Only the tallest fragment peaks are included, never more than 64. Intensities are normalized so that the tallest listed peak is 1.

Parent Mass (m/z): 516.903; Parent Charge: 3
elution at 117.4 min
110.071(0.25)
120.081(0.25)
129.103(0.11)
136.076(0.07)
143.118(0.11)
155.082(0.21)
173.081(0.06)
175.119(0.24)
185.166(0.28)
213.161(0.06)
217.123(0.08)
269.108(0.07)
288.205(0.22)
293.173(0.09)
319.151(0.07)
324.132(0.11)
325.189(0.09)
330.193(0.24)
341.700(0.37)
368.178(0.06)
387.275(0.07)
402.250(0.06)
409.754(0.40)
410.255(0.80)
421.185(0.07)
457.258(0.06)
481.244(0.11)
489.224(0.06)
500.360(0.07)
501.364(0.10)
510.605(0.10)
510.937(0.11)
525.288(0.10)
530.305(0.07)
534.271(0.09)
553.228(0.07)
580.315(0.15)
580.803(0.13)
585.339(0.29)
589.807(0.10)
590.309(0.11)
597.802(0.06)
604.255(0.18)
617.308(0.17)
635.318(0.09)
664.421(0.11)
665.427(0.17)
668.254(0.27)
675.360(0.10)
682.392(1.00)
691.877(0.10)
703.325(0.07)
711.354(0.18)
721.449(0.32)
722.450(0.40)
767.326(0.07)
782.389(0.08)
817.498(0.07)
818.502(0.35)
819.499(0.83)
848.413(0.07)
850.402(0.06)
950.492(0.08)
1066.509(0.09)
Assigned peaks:
* 175.119 = y1
* 553.228 = y4
* 668.254 = y5
* 767.326 = y6
* 324.132 = b3
* 421.185 = b4
* 534.271 = b5
* 635.318 = b6
* 782.389 = b7
* 489.224 = y4-CH4SO
* 604.255 = y5-CH4SO
* 703.325 = y6-CH4SO
* 617.308 = b6-H2O
* 110.071 = H immonium
* 120.081 = F immonium
Top candidate: HADPLTFVDAM[+15.9949]C[+57.0215]R - 0.99
PTMs: oxidation on M11 and carbamidomethylation on C12; Chemical formula: C65H101N19O21S2; Calculated mass: 1547.6861 Da; Explained intensity: 19%; Protein match: p-hydroxybenzoic acid--AMP ligase FadD22 (fadD22, P9WQ61); Residues: 167-179; Organism: Mycobacterium tuberculosis
Probable second peptide in the scan: VLPGYILVR/2 at m/z 515.33, with b2 213.161, y3 387.275, y4 500.360, b5 530.305, y7 817.498

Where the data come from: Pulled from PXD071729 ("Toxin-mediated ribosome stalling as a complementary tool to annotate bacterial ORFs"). Organism(s): Mycobacterium tuberculosis H37Rv. The proteins underwent trypsin digestion. These spectra were measured on Orbitrap Eclipse.